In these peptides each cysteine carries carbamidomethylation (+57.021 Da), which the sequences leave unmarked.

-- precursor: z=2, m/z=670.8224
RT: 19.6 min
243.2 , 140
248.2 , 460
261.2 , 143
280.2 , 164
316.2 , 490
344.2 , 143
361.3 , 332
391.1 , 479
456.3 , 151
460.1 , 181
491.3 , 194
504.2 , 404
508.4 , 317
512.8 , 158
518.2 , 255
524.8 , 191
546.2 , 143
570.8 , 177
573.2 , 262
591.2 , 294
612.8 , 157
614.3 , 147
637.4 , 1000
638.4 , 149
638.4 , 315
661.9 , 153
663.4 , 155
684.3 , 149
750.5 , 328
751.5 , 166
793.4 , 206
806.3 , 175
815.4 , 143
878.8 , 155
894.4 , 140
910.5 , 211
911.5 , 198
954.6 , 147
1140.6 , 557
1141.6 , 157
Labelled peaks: 248.2 is y2 +TK; 361.3 is y3 +I; 508.4 is y4 +F; 637.4 is y5 +E; 750.5 is y6 +L; 910.5 is y7 +C; 1140.6 is y9 +DD; 570.8 is y9++; 316.2 is b3 +SLD; 591.2 is b5 +DC; 344.2 is y3-NH3; 491.3 is y4-NH3; 573.2 is b5-H2O; 815.4 is b7-H2O; 661.9 is prec-H2O++; 638.4 is y5 13C; 751.5 is y6 13C; 1141.6 is y9 13C
Sequence: SLDDCLEFITK (confidence 99%)
Modified residues: only the fixed ones
Elemental formula: C58H93N13O21S
Monoisotopic mass: 1339.6330 Da
Intensity explained: 56%
Source protein: Nuclear protein STH1/NPS1 (STH1, P32597)
Position in protein: 217-227
Taxon: Saccharomyces cerevisiae
Order not fixed by the main ion series: S1-L2, T10-K11

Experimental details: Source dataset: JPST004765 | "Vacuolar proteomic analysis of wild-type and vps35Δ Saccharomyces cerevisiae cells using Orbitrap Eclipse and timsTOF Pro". In terms of species, the sample is from Saccharomyces cerevisiae. Conditions of this sample: strain: BY4741; material: isolated vacuoles; genotype: vps35 deletion; time: stationary phase. The sample was digested using trypsin. Fragment tolerance: 0.5 m/z.